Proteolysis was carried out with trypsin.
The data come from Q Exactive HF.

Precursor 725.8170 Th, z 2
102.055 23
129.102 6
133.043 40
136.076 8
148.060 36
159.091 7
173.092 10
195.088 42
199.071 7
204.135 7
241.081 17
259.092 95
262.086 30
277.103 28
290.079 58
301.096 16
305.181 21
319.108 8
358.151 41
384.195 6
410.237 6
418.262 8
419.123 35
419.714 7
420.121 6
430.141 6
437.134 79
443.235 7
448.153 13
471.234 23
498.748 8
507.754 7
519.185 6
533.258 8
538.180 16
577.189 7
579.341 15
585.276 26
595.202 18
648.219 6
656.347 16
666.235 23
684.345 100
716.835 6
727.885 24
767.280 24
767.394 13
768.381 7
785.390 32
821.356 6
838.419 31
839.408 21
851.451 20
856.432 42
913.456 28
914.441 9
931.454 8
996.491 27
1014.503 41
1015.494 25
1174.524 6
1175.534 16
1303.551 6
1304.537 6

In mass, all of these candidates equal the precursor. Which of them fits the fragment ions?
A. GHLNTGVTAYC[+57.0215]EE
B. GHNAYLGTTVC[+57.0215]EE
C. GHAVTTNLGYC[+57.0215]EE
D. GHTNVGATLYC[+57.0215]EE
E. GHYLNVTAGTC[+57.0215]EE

Result: E, GHYLNVTAGTC[+57.0215]EE.

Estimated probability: 99%
Fragment ions:
102.055: E immonium
133.043: C(cam) immonium
136.076: Y immonium
148.060: y1
173.092: int TA
195.088: b2
259.092: y2-H2O
262.086: int TC[+57.0215]
277.103: y2
290.079: int C[+57.0215]E
301.096: int GTC[+57.0215]-H2O
319.108: int GTC[+57.0215]
358.151: b3
384.195: b7-H2O++
419.123: y3-H2O
419.714: b8-H2O++
437.134: y3
471.234: b4
498.748: b10-H2O++
507.754: b10++
538.180: y4
577.189: y5-H2O
585.276: b5
595.202: y5
648.219: y6-H2O
656.347: a6
666.235: y6
684.345: b6
767.280: y7
767.394: b7-H2O
785.390: b7
838.419: b8-H2O
839.408: b8-NH3
856.432: b8
913.456: b9
996.491: b10-H2O
1014.503: b10
1174.524: b11
1303.551: b12